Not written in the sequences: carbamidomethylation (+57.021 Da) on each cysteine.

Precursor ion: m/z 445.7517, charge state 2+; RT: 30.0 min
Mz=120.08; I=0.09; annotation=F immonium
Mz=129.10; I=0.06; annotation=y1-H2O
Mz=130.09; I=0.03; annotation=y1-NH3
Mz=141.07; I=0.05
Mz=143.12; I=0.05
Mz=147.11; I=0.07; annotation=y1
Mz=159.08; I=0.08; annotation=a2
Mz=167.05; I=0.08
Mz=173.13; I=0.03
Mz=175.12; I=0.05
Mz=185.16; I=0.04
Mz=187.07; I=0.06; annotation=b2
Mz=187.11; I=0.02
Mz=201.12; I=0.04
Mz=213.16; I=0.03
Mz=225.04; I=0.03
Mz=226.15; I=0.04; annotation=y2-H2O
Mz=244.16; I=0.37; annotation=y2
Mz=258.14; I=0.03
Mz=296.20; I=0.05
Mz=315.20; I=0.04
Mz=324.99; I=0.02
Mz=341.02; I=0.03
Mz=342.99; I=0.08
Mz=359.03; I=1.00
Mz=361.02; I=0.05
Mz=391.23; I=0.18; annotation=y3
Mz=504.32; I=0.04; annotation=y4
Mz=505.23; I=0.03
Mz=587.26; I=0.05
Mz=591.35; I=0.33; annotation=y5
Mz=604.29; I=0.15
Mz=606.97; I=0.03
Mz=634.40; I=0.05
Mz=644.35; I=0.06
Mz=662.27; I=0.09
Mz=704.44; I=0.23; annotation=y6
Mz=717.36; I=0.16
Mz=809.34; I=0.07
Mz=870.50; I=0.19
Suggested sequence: GELSIFPK (very strong)
Molecular formula: C42H67N9O12
Calculated mass: 889.4909 Da
Mass error: -2.3 ppm
Explained intensity: 38%
Neutral mass: 889.489 Da

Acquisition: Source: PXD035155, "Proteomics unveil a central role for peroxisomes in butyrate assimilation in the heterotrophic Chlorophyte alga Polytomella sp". Species of origin: Polytomella sp. SAG 198.80. Recorded for this sample: strain: SAG 198.80; material: cells; medium: HBP medium with butyrate (1 gC/L); time: exponential growth phase. Proteins were subjected to digestion with trypsin. Acquisition was done on Q Exactive HF.